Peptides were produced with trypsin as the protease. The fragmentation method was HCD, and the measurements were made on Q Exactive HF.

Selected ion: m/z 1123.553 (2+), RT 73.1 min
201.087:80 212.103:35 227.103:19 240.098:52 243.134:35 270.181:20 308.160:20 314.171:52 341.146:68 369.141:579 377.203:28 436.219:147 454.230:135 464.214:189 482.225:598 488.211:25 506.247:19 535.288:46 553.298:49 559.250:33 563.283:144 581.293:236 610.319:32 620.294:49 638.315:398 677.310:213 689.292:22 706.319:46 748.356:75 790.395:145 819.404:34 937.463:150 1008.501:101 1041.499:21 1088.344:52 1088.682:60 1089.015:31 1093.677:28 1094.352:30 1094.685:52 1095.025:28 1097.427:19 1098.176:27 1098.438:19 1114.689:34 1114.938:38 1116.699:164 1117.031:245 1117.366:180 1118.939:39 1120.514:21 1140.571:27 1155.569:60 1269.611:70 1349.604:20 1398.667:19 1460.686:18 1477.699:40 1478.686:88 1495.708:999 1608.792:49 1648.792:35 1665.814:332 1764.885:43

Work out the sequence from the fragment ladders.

The 2+ precursor at m/z 1123.553 corresponds to a neutral mass of 2245.091 Da.

Starting from water plus a proton (19.018), the y series reads from the C-terminus:
y 377.203: +358.185 = a stretch that the mass alone does not identify
y 506.247: +129.044 = E
y 620.294: +114.047 = N
y 677.310: +57.016 = G
y 790.395: +113.085 = L/I
y 937.463: +147.068 = F
y 1008.501: +71.038 = A
y 1155.569: +147.068 = F
y 1269.611: +114.042 = N
y 1495.708: +226.097 = a gap (could be E + P, in either order)
y 1608.792: +113.084 = L/I
y 1665.814: +57.022 = G
y 1764.885: +99.071 = V
From the last y ion up to MH+: 481.21 = a stretch that the mass alone does not identify

From a start of one proton (1.007), the b ions read from the N-terminal end:
b 240.098: +239.091 = a stretch that the mass alone does not identify
b 369.141: +129.043 = E
b 482.225: +113.084 = L/I
b 581.293: +99.068 = V
b 638.315: +57.022 = G

The steps fix {239.091}ELVGL{226.097}NFAFLGNE{358.185}, where a mass stands for residues that they leave open. Any L could be I.

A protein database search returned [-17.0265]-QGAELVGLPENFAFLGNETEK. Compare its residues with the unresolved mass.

Gap 239.091 -> [-17.0265]-QGA (239.091)
Gap 226.097 -> PE (226.095)
Gap 358.185 -> TEK (358.185)
Peptide mass: 2245.090 Da (calculated).

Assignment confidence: very strong
Labelled peaks: 201.087 -> internal AE, 212.103 -> a3, 227.103 -> internal PE, 240.098 -> b3, 243.134 -> internal EL, 270.181 -> internal LVG, 314.171 -> internal AEL, 341.146 -> a4, 369.141 -> b4, 377.203 -> y3, 454.230 -> a5, 464.214 -> b5-H2O, 482.225 -> b5, 488.211 -> internal PENF, 506.247 -> y4, 553.298 -> a6, 559.250 -> internal PENFA, 563.283 -> b6-H2O, 581.293 -> b6, 610.319 -> a7, 620.294 -> y5, 638.315 -> b7, 677.310 -> y6, 706.319 -> internal PENFAF, 748.356 -> y13 2+, 790.395 -> y7, 937.463 -> y8, 1008.501 -> y9, 1155.569 -> y10, 1269.611 -> y11, 1477.699 -> y13-H2O, 1478.686 -> y13-NH3, 1495.708 -> y13, 1608.792 -> y14, 1648.792 -> y15-NH3, 1665.814 -> y15, 1764.885 -> y16